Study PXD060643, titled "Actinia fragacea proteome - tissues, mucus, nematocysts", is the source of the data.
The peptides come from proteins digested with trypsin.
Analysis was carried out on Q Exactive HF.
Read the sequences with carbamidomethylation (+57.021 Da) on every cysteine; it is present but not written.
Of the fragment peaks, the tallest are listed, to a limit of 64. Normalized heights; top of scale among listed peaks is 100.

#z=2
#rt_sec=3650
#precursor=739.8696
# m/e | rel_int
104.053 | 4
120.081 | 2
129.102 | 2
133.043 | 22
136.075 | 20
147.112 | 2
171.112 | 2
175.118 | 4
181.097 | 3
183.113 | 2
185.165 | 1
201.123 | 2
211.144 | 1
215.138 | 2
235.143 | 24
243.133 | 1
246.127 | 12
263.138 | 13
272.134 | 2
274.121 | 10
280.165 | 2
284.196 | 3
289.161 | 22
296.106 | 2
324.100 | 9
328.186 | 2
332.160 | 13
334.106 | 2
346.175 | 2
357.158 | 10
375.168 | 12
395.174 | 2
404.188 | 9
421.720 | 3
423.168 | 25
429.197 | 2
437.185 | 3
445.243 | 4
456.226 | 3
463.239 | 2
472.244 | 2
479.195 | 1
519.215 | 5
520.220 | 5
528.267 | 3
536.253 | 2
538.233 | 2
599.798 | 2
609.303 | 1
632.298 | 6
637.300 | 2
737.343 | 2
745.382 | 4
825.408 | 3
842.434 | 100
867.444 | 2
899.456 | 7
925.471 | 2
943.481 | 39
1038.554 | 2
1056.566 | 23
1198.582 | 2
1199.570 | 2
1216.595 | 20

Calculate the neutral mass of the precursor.
Subtract 1.00728 from the m/z and multiply the result by 2: 1477.725 Da.

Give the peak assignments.
imm(C(cam)) 133.04
imm(Y) 136.08
y1 175.12
int. PL 211.14
int. LT 215.14
a2 235.14
int. CL-28 246.13
b2 263.14
y2-17 272.13
int. CL 274.12
y2 289.16
int. YC-28 296.11
int. YC 324.10
int. CLT-18 357.16
int. CLT 375.17
a3 395.17
y3 404.19
y7^2 421.72
b3 423.17
int. YCL 437.19
y8-18^2 463.24
y8^2 472.24
y4 519.22
b4 536.25
int. YCLT 538.23
y10-18^2 599.80
a5 609.30
y5 632.30
b5 637.30
y6 745.38
y7-17 825.41
y7 842.43
y8-18 925.47
y8 943.48
y9-18 1038.55
y9 1056.57
y10-18 1198.58
y10-17 1199.57
y10 1216.60

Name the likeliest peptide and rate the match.
VYCLTPLLDDNR
Estimated confidence: 99%
Alternatives: nothing close

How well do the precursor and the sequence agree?
Calculation gives m/z 739.8690, hence an error of +0.8 ppm.

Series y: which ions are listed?
y1, y2, y3, y4, y5, y6, y7, y8, y9 and y10.

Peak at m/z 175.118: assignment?
The signal at m/z 175.118 is annotated y1: the last residue (R), charge 1+.